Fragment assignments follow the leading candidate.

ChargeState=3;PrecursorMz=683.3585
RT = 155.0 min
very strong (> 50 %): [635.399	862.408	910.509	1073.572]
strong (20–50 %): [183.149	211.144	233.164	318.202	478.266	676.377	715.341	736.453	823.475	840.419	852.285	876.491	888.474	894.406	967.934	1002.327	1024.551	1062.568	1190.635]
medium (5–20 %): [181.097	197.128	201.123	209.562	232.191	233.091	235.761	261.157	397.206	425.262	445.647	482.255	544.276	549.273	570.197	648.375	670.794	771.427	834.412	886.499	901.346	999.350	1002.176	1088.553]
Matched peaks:
318.202 → y5++
397.206 → internal-PLAD
425.262 → y3+
544.276 → b5+
635.399 → y5+
715.341 → b7+
736.453 → y6+
823.475 → y7+
834.412 → a8+
862.408 → b8+
910.509 → y8+
1073.572 → y9+
Peptide: FPLADGNFIYSSTPLIHR [very strong]
PTMs: none | Theoretical neutral mass: 2047.0527 Da | Mass error: +0.5 ppm | Intensity explained: 39% | Bond coverage: 9 of 17 | Protein: Glycosyl transferase (CT0216, Q8KFV4) | Precursor neutral mass: 2047.054 Da | Stretches of unproven order: F1-D5, G6-N7, P14-L15, I16-R18

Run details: The sample comes from Chlorobaculum tepidum TLS. The protease used was trypsin. Spectra were acquired by HCD fragmentation.